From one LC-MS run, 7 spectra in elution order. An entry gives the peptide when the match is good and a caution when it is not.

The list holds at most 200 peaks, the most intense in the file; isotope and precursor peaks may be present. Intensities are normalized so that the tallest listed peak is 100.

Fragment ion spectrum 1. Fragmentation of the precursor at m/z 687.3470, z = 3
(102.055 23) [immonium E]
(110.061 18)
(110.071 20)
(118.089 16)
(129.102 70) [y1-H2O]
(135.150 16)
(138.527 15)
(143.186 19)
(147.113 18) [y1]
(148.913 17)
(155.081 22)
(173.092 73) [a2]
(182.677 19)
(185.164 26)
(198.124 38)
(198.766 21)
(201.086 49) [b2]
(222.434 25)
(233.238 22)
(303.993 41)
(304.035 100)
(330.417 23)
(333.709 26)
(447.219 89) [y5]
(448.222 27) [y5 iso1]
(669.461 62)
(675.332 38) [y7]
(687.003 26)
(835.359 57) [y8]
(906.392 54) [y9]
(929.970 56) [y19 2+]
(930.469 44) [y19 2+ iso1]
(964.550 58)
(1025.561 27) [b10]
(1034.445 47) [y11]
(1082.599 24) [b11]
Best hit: AESTKRPALAGAAC[+57.0215]EVGAGDK selected as M+1 (strong)
PTMs: carbamidomethylation on C14; Backbone bonds with an ion: 8 of 20

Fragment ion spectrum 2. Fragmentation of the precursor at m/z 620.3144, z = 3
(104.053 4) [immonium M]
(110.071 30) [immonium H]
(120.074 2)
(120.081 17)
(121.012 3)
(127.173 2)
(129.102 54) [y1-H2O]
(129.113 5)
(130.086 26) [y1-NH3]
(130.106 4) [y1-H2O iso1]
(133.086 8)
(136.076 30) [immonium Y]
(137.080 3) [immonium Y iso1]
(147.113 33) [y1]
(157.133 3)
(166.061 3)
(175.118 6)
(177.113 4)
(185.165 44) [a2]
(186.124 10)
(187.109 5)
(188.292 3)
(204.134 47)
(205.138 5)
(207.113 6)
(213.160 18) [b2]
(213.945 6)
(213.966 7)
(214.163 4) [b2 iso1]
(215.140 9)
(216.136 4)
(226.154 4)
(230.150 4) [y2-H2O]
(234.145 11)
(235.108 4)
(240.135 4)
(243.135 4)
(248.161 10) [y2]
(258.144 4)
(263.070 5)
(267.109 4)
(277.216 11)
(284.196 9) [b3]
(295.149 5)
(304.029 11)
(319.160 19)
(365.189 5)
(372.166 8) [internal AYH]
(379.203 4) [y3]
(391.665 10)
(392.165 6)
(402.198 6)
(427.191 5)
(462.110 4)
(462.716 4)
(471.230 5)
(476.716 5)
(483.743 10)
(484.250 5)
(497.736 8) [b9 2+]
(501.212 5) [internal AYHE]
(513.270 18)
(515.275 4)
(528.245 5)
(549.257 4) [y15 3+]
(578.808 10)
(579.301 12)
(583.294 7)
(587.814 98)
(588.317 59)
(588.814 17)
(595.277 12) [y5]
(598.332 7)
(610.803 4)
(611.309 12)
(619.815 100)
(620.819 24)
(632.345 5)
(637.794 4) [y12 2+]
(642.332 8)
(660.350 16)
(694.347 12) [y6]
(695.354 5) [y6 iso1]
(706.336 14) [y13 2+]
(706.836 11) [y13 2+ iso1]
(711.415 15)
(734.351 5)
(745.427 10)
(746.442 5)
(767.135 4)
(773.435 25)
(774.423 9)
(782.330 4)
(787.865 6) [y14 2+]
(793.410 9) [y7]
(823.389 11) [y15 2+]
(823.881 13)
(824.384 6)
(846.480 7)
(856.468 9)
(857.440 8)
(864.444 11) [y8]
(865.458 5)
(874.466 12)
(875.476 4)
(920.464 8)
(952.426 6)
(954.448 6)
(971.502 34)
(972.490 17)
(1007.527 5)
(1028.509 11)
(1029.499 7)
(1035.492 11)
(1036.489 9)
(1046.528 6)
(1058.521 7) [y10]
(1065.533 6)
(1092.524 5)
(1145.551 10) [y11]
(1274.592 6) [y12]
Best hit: IVAYHESGHAVVSEMTK selected as M+1 (very strong)
PTMs: none; Backbone bonds with an ion: 13 of 16; Protein: ATP-dependent zinc metalloprotease FtsH (ftsH_2, A0AAI8ML69)

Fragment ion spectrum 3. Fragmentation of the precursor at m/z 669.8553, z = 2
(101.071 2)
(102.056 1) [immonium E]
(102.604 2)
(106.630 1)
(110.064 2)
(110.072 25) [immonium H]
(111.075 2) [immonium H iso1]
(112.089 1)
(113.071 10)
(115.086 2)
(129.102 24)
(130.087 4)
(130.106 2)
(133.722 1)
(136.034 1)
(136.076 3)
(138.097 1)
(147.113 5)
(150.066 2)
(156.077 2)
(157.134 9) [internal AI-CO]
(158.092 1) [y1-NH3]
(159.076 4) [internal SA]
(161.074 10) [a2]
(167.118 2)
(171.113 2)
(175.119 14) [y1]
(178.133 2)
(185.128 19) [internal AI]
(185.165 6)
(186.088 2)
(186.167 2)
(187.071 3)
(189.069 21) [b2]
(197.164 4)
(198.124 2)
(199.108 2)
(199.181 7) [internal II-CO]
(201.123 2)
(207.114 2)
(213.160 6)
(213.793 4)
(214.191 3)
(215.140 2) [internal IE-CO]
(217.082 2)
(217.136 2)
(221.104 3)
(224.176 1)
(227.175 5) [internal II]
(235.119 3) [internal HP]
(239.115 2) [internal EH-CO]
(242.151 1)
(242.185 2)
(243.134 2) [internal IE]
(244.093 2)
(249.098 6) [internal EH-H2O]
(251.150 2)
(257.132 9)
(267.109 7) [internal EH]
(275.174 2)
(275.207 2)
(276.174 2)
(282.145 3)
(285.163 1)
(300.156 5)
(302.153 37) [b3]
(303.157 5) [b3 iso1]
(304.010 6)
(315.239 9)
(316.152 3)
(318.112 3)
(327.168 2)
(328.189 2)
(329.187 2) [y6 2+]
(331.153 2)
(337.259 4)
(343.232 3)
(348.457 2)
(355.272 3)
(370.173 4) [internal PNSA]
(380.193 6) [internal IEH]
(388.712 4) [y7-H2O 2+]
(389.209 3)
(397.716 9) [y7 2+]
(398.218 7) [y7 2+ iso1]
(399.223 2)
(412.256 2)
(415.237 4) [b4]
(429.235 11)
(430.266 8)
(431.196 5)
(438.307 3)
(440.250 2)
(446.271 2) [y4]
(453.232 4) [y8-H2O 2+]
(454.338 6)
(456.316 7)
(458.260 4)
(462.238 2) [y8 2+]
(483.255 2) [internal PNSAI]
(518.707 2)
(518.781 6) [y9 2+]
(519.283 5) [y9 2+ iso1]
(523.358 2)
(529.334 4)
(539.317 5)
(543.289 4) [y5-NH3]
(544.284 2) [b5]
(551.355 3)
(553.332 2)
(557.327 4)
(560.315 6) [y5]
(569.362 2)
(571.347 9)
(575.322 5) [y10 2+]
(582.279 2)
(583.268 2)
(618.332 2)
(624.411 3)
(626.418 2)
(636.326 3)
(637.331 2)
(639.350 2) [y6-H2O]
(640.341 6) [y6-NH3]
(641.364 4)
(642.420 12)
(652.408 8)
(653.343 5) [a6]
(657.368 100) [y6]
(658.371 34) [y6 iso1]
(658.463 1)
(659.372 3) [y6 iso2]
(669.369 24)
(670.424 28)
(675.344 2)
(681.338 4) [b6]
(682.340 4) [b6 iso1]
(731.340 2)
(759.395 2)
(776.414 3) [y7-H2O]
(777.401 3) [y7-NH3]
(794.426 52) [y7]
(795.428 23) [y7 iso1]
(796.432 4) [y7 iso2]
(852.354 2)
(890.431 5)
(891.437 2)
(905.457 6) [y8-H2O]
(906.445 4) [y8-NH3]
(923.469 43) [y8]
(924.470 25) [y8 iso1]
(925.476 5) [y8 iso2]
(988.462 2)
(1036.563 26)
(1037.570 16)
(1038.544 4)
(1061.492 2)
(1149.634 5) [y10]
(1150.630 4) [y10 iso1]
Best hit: GMIIEHPNSAIR selected as M+1 (very strong)
PTMs: none; Backbone bonds with an ion: 8 of 11; Protein: Fumarate reductase flavoprotein subunit (frdA, A0AAI8MPC7)

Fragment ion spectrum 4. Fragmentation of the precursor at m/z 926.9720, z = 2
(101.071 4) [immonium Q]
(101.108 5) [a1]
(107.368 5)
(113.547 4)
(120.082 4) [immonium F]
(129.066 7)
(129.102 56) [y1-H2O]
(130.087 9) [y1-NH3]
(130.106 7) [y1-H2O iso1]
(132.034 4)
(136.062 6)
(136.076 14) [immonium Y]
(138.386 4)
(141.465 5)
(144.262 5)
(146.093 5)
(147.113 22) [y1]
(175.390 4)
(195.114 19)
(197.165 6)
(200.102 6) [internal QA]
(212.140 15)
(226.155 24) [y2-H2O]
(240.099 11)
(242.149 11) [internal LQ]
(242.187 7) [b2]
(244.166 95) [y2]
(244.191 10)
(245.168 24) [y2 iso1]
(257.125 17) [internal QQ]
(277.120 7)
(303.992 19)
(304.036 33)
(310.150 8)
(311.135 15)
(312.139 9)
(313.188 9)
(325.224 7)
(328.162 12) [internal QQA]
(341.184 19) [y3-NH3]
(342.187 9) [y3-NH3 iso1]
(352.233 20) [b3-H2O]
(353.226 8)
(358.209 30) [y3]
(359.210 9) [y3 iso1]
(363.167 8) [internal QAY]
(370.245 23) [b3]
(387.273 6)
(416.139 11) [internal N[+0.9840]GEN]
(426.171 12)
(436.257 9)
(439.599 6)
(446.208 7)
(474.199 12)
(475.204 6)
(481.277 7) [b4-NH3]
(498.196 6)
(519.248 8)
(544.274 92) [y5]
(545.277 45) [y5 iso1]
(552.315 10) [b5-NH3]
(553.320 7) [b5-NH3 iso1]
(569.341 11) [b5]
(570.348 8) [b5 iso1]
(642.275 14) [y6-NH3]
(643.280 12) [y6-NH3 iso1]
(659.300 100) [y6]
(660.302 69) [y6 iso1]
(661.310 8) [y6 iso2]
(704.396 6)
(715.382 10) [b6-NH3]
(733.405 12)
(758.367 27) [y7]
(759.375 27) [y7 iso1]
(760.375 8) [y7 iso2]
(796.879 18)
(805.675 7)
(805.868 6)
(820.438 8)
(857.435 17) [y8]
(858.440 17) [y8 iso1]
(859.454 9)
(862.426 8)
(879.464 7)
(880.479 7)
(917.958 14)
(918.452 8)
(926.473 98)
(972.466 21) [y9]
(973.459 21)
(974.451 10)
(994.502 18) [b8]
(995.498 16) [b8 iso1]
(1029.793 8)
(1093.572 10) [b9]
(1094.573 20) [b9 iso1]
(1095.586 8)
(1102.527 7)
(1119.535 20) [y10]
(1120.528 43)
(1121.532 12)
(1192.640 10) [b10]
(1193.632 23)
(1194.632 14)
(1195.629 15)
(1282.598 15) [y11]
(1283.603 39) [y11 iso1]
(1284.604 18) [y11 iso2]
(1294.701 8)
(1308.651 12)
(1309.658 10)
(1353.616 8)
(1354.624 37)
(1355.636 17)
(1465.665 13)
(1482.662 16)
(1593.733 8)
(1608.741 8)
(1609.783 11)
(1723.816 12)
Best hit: KLQQAYFDVVN[+0.9840]GENPK selected as M+2 (strong)
PTMs: deamidation on N11; Backbone bonds with an ion: 12 of 15; Protein: Branched-chain-amino-acid aminotransferase (ilvE, A0AAI8MN19)

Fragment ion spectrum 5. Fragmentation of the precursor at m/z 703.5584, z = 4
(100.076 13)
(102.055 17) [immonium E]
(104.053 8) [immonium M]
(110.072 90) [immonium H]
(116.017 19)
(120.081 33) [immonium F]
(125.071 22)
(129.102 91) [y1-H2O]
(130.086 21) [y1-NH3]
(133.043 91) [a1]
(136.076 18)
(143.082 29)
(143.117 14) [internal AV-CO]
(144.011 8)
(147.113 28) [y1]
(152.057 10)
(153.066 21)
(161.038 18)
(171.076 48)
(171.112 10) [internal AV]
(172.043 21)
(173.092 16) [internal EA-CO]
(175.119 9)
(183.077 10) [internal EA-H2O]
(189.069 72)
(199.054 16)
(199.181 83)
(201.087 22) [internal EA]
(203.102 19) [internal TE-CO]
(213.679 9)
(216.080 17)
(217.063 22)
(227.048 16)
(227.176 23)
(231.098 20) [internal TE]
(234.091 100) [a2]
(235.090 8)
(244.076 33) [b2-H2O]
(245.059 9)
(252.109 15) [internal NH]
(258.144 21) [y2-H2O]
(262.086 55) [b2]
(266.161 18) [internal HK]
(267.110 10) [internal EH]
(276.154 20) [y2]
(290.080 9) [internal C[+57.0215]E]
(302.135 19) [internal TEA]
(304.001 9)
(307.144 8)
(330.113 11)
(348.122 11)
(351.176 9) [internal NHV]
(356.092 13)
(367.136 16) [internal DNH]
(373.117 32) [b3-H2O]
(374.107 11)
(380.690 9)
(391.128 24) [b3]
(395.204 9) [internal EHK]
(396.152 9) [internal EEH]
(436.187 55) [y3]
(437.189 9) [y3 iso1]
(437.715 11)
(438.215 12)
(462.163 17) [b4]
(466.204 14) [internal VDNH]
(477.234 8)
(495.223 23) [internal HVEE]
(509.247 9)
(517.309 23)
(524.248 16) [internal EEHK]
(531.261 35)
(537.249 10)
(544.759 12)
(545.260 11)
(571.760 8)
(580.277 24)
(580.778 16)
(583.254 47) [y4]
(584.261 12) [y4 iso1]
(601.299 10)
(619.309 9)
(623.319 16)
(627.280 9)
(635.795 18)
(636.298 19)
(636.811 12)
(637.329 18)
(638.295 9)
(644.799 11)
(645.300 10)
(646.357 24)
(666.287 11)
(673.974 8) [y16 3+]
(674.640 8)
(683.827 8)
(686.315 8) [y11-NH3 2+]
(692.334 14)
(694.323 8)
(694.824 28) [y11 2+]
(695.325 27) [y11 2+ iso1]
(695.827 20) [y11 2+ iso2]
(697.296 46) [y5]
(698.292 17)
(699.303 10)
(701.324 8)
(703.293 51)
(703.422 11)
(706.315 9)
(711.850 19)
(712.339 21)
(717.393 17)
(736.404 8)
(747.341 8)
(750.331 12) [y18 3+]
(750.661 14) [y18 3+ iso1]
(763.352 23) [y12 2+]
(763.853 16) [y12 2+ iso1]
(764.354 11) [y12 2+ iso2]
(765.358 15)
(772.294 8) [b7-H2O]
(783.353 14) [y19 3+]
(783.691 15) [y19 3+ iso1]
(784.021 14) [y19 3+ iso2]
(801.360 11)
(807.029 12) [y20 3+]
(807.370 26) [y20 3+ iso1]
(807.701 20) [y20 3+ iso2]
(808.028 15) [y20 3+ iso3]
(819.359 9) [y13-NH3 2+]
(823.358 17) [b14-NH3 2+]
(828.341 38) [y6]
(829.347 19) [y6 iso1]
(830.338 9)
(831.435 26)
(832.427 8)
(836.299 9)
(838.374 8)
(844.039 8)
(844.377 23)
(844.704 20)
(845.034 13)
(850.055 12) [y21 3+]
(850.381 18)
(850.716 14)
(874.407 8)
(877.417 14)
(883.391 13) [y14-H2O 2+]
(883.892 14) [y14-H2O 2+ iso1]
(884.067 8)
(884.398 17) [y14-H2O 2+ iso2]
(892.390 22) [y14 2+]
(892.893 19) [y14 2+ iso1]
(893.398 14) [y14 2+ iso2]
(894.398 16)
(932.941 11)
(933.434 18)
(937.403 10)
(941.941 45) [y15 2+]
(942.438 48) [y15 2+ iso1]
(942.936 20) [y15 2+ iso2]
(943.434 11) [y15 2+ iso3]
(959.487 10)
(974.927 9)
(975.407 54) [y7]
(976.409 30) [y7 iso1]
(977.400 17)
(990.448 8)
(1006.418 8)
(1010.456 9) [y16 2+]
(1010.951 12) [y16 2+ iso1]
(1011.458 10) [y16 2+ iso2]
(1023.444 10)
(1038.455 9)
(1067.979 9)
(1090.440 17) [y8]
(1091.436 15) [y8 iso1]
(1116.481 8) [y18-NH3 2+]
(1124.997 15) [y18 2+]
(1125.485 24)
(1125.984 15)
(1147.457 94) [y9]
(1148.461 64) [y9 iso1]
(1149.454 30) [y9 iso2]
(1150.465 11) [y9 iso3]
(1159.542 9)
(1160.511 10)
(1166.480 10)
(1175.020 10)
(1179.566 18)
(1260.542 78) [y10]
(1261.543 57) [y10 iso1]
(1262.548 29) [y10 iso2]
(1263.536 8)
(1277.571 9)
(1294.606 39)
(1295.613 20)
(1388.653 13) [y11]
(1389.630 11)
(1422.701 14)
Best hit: C[+57.0215]TEAVDNHVEEHKLGDFMNFC[+57.0215]EK selected as M+2 (very strong)
PTMs: carbamidomethylation on C1 and carbamidomethylation on C21; Backbone bonds with an ion: 19 of 22

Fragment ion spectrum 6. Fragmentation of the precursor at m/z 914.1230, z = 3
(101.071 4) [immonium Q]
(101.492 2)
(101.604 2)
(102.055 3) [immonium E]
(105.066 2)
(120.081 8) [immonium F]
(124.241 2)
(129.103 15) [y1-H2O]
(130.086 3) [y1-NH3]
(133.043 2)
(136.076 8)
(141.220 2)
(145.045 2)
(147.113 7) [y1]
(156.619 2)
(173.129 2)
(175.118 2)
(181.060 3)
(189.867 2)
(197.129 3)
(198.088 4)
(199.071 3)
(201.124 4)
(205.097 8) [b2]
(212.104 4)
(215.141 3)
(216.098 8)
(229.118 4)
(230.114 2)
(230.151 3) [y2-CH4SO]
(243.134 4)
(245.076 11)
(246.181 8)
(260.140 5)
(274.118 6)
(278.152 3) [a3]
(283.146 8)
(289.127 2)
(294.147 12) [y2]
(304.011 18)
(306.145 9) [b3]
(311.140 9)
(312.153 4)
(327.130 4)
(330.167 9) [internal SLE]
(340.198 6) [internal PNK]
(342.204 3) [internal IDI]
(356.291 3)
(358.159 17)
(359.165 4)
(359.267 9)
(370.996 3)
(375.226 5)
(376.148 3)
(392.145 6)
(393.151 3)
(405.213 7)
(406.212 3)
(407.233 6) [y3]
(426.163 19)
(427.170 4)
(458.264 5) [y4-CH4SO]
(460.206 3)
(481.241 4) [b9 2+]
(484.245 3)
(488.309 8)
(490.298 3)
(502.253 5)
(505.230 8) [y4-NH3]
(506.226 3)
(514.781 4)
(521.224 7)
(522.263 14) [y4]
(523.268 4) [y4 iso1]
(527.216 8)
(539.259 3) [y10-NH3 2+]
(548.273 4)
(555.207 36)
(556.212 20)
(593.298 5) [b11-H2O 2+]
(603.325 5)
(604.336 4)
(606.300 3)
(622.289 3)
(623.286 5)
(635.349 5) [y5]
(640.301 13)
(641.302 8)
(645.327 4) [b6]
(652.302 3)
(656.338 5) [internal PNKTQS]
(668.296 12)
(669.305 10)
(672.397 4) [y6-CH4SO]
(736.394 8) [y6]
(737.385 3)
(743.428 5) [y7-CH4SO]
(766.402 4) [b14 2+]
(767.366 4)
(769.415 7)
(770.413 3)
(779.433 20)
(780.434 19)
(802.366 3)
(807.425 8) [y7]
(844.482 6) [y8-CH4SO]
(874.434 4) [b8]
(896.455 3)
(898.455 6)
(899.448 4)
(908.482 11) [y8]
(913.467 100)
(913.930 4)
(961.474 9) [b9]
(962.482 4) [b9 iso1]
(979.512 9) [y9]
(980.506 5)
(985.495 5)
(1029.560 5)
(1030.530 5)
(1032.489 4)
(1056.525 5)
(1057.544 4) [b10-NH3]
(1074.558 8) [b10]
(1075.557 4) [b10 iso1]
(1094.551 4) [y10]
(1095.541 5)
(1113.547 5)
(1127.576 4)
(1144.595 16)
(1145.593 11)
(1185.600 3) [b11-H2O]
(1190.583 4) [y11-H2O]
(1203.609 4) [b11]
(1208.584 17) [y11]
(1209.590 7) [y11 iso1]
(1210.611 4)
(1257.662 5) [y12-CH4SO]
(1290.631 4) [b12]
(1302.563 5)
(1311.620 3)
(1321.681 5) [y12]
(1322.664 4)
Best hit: FGTPNKTQSLESQLNN[+0.9840]ATATIDIM[+15.9949]K selected as M+1 (moderate); alternatively FGTPNKTQSLESQLN[+0.9840]NATATIDIM[+15.9949]K selected as M+1 (very weak)
Protein: YceI-like domain protein (HCBAA847_2166, A0AAI8MQV1)

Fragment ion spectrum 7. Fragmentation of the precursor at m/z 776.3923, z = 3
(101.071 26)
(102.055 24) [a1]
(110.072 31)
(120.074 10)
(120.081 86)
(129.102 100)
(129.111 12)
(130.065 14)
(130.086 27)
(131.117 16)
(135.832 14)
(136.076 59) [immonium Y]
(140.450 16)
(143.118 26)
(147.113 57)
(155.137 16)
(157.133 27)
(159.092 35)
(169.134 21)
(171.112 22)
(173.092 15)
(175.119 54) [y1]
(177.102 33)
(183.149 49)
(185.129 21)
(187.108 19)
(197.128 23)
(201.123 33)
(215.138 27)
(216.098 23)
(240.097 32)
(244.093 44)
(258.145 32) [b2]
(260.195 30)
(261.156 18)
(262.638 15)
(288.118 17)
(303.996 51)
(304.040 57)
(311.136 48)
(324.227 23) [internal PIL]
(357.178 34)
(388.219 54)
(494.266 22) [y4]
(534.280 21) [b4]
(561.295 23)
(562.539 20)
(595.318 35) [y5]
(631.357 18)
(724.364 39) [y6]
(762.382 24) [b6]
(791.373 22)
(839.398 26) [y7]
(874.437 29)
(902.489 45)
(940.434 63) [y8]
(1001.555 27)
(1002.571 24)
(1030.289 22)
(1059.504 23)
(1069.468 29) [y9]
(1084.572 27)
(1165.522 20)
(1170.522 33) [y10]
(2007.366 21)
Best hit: EKLYPMPILATETDETYVGR selected as M+1 (very strong)
PTMs: none; Backbone bonds with an ion: 11 of 19; Protein: Aspartate-semialdehyde dehydrogenase (asd, A0AAI8QGU1)

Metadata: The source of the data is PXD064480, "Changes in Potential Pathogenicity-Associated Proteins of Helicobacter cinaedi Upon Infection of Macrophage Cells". Sampled organism(s): Helicobacter cinaedi CCUG 18818 = ATCC BAA-847. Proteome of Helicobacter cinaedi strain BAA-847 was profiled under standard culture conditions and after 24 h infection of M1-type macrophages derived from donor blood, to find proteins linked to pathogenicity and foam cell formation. Bacterial cells lysed in SDS/urea, reduced with DTT, alkylated with iodoacetamide, trypsin digested, StageTip desalted; nanoLC on 50 cm C18 column, Q Exactive HF-X DDA top-15 HCD; Mascot and X! Tandem search. Conditions of this sample: strain: ATCC BAA-847. enzyme=trypsin.